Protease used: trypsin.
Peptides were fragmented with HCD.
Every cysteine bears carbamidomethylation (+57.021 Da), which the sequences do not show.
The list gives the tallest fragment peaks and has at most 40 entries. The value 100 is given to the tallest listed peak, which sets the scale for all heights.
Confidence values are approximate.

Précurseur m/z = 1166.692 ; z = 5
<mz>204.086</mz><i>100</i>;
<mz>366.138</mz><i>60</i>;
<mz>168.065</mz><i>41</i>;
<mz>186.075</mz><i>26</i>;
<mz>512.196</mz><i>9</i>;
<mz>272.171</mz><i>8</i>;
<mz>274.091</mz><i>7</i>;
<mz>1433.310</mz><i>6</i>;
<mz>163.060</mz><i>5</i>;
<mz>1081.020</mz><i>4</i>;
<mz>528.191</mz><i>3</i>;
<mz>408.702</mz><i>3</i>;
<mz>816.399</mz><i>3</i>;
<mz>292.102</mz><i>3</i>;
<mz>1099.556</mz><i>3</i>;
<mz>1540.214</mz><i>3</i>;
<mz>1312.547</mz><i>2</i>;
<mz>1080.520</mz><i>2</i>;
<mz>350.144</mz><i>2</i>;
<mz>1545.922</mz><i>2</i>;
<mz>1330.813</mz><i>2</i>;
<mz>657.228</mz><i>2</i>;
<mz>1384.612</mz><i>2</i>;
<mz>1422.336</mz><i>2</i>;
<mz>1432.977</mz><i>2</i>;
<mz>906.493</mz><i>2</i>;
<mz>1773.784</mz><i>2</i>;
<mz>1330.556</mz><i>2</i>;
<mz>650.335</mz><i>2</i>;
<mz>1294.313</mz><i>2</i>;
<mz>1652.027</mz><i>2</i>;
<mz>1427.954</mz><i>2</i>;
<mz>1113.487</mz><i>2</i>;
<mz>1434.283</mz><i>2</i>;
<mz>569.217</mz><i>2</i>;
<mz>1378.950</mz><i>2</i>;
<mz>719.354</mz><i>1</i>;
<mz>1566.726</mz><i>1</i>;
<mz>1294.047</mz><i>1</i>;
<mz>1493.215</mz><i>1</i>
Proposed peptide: unassigned
Neutral mass: 5828.424 Da